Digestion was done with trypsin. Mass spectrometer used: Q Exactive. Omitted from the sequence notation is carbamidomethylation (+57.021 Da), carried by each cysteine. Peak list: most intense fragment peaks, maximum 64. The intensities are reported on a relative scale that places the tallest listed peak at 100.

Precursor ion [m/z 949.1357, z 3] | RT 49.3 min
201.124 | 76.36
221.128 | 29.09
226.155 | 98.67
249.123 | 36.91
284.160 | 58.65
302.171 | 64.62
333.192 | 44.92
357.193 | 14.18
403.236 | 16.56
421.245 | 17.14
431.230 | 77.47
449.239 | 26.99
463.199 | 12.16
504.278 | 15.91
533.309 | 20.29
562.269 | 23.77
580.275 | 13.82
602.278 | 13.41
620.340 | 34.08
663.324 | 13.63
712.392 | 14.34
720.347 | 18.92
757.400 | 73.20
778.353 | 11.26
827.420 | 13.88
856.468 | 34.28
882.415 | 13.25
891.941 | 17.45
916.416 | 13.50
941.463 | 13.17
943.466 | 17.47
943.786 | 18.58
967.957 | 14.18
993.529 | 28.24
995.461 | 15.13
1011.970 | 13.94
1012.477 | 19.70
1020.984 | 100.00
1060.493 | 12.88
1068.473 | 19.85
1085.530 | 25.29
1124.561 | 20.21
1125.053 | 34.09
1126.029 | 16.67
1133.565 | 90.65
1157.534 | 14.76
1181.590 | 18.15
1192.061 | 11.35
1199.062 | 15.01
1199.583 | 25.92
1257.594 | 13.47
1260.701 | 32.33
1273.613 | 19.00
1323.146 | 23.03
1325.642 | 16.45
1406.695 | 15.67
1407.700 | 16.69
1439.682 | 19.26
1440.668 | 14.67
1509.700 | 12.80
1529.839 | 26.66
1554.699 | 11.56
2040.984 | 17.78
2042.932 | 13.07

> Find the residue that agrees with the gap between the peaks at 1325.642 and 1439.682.
Taking the difference yields 114.040, in agreement with asparagine (N), residue mass 114.043.

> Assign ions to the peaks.
333.192 = y2 +WK, 533.309 = y4 +SL, 620.340 = y5 +S, 757.400 = y6 +H, 856.468 = y7 +V, 993.529 = y8 +H, 1124.561 = y9 +M, 1181.590 = y10 +G, 1325.642 = y12 +GS, 663.324 = y12++, 1439.682 = y13 +N, 720.347 = y13++, 1554.699 = y14 +D, 1020.984 = y18++, 1133.565 = y20++ +PK, 1323.146 = y23++ +TFM, 201.124 = b2 +TV, 302.171 = b3 +T, 449.239 = b4 +F, 580.275 = b5 +M, 1406.695 = b12, 995.461 = b18++, 1011.970 = y18-H2O++, 1012.477 = y18-NH3++, 1125.053 = y20-NH3++, 284.160 = b3-H2O, 431.230 = b4-H2O, 562.269 = b5-H2O, 421.245 = a4, 943.466 = precursor-NH3+++, 221.128 = internal TF-CO, 226.155 = internal PK, 249.123 = internal TF, 357.193 = internal MPK, 602.278 = internal PLFED, 1407.700 = b12 M+1

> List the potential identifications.
TVTFMPKPLFEDNGSGMHVHSSLWK
Confidence: very strong, 99%

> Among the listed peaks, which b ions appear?
b2, b3, b4, b5, b12 and b18.

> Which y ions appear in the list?
y2, y4, y5, y6, y7, y8, y9, y10, y12, y13, y14, y18, y20 and y23.

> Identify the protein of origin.
Glutamine synthetase (glnA, Q0RFE4), residues 255 to 279.